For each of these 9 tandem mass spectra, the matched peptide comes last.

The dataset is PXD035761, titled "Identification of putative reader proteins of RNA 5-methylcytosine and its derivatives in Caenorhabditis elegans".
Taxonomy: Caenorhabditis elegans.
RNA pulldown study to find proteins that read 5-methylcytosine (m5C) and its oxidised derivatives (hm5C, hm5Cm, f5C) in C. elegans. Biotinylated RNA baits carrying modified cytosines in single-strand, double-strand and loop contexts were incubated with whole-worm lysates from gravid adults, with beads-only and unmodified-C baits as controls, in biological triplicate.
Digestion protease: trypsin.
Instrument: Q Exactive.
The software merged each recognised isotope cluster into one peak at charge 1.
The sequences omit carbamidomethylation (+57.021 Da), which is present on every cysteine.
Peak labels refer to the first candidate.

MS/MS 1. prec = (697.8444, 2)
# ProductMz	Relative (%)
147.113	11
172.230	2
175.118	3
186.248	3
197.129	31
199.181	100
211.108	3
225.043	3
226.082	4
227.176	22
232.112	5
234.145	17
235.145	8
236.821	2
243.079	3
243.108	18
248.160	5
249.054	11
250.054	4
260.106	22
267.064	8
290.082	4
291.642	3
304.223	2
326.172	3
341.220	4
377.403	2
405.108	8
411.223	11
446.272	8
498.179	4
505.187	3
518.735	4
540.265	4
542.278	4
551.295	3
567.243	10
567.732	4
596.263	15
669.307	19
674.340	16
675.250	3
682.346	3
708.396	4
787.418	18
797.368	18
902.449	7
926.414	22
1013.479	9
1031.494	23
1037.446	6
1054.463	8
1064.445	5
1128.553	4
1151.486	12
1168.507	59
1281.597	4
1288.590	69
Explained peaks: {"199.181": "a2", "1168.507": "y9", "227.176": "b2", "926.414": "y7", "669.307": "y5", "797.368": "y6", "243.108": "internal NQ", "1151.486": "y9-NH3", "147.113": "y1", "411.223": "y3", "1054.463": "y8", "1037.446": "y8-NH3", "248.160": "y2", "341.220": "b3", "518.735": "y8-H2O^2", "1281.597": "y10", "540.265": "y4"}
Best candidate: IINQEQEEYTK
P(correct): 99%
Intensity explained: 47% | Organism: Caenorhabditis elegans | Order taken from the database: none

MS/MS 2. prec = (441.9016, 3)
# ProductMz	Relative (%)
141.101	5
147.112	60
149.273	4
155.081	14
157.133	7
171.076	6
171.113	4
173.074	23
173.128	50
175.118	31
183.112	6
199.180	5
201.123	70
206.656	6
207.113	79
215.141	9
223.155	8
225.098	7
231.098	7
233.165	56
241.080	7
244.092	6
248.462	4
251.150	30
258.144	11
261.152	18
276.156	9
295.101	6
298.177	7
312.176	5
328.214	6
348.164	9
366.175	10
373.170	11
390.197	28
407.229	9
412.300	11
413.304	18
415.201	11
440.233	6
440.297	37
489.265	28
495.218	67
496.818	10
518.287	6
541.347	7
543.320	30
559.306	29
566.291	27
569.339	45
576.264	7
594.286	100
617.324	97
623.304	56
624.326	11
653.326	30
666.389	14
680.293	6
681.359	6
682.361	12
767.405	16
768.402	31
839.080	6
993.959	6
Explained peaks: {"594.286": "b5", "617.324": "y6", "495.218": "b4", "147.112": "y1", "251.150": "b2", "489.265": "y4", "390.197": "y3", "566.291": "a5", "258.144": "y2-H2O", "373.170": "y3-NH3", "366.175": "b3", "348.164": "b3-H2O", "276.156": "y2", "223.155": "a2"}
Best candidate: HLDEVIGAVNEK
P(correct): 99%
Intensity explained: 36% | Organism: Caenorhabditis elegans | Order taken from the database: H1-L2, G7-A8

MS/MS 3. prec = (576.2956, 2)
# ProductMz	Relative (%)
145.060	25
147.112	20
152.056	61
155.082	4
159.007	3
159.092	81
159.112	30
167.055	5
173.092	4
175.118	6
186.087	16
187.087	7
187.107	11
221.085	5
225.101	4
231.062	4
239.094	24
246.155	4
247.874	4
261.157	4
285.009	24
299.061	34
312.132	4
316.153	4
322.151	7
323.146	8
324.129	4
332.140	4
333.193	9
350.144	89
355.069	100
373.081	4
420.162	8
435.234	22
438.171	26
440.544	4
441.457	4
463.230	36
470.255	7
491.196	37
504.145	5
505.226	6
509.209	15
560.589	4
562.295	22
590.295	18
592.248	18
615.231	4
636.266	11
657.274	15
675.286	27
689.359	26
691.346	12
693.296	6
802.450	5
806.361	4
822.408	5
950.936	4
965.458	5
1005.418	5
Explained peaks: {"350.144": "b3", "159.092": "immonium W", "463.230": "b4", "689.359": "y5", "435.234": "a4", "562.295": "b5", "147.112": "y1", "590.295": "y4", "691.346": "b6", "333.193": "y2", "470.255": "y7^2", "322.151": "a3", "802.450": "y6", "332.140": "b3-H2O"}
Best candidate: (-17.03)-QTHLVEQWK
P(correct): 99%
Intensity explained: 37% | Organism: Caenorhabditis elegans | Order taken from the database: Q1-T2

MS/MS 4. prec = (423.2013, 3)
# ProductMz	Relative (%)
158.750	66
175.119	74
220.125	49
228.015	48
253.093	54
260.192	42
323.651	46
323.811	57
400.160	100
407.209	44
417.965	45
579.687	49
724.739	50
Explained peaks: {"400.160": "b3", "175.119": "y1", "253.093": "b2", "407.209": "y3"}
Best candidate: DHFLNFSTMR
P(correct): 90%
Intensity explained: 38% | Organism: Caenorhabditis elegans | Order taken from the database: D1-H2, L4-S7, T8-M9

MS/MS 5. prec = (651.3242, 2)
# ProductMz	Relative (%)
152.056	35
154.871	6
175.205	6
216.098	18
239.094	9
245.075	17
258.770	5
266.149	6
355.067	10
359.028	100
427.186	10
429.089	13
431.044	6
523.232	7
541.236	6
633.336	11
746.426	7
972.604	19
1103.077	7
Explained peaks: {"633.336": "y5", "427.186": "b4", "746.426": "y6"}
Best candidate: (-17.03)-QSLDELMNQLK
P(correct): 90%
Intensity explained: 9% | Organism: Caenorhabditis elegans | Order taken from the database: Q1-D4, M7-K11

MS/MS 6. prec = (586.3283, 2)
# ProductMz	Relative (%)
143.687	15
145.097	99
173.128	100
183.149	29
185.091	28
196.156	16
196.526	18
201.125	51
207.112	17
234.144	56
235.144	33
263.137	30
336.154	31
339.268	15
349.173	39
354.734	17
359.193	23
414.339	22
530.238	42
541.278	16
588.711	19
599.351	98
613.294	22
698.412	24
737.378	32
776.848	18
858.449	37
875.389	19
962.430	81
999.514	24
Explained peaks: {"173.128": "a2", "599.351": "y6", "201.125": "b2", "858.449": "y8", "698.412": "y7"}
Best candidate: TVICVPNVAAK
P(correct): 90%
Intensity explained: 29% | Organism: Caenorhabditis elegans | Order taken from the database: T1-V2, P6-K11

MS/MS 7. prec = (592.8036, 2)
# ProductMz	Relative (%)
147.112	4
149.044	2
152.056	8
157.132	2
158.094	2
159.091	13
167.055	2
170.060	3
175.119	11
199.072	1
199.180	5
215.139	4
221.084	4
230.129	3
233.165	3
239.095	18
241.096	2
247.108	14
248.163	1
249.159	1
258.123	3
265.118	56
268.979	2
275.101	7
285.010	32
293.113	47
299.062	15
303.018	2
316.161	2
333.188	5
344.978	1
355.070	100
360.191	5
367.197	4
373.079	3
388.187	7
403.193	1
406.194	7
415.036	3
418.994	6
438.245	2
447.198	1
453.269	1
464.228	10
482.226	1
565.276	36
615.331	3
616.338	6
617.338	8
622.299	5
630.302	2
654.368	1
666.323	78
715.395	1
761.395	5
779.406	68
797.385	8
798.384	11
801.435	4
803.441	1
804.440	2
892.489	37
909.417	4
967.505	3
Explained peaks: {"666.323": "y6", "779.406": "y7", "265.118": "a2", "293.113": "b2", "892.489": "y8", "565.276": "y5", "175.119": "y1", "464.228": "y4", "275.101": "b2-H2O", "406.194": "b3", "388.187": "b3-H2O", "333.188": "y3", "761.395": "y7-H2O", "215.139": "internal LT", "316.161": "y3-NH3", "158.094": "y1-NH3", "447.198": "y4-NH3"}
Best candidate: EYILTTMSAR
P(correct): 99%
Intensity explained: 54% | Organism: Caenorhabditis elegans | Order taken from the database: E1-Y2, S8-A9

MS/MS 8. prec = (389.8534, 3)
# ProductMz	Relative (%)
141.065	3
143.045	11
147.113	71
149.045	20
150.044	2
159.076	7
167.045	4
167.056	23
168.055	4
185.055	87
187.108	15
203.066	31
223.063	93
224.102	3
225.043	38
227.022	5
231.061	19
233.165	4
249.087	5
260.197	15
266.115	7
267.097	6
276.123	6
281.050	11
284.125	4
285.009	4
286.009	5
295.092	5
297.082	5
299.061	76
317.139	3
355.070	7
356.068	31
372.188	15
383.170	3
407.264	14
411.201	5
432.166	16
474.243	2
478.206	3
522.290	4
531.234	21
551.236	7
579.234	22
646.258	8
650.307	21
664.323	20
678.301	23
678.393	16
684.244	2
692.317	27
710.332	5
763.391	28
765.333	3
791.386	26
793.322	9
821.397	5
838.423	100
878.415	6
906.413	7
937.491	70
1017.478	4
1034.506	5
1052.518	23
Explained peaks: {"838.423": "y6", "147.113": "y1", "937.491": "y7", "203.066": "a2", "1052.518": "y8", "579.234": "internal CRDF", "531.234": "internal DVCR", "231.061": "b2", "678.393": "y5", "432.166": "internal CRD", "260.197": "y2", "407.264": "y3", "646.258": "b5", "1034.506": "y8-H2O", "411.201": "y6-NH3^2", "821.397": "y6-NH3", "522.290": "y4"}
Best candidate: DDVCRDFLK
P(correct): 99%
Intensity explained: 39% | Organism: Caenorhabditis elegans | Order taken from the database: none

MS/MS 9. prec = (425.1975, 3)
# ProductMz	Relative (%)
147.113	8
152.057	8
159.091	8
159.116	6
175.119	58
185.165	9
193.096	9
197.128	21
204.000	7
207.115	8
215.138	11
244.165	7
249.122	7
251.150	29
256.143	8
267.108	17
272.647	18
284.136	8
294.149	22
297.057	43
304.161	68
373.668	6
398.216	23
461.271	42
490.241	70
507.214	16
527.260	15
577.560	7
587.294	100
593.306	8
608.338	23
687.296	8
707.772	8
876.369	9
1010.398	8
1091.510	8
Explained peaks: {"587.294": "y4", "490.241": "y3", "304.161": "y2", "175.119": "y1", "251.150": "internal LH", "398.216": "b3", "294.149": "y4^2", "267.108": "internal HE", "507.214": "y7^2", "527.260": "b4", "876.369": "y6", "159.091": "immonium W", "284.136": "internal PW", "256.143": "internal PW-CO", "687.296": "b5"}
Best candidate: FLHECPWER
P(correct): 99%
Intensity explained: 63% | Organism: Caenorhabditis elegans | Order taken from the database: F1-L2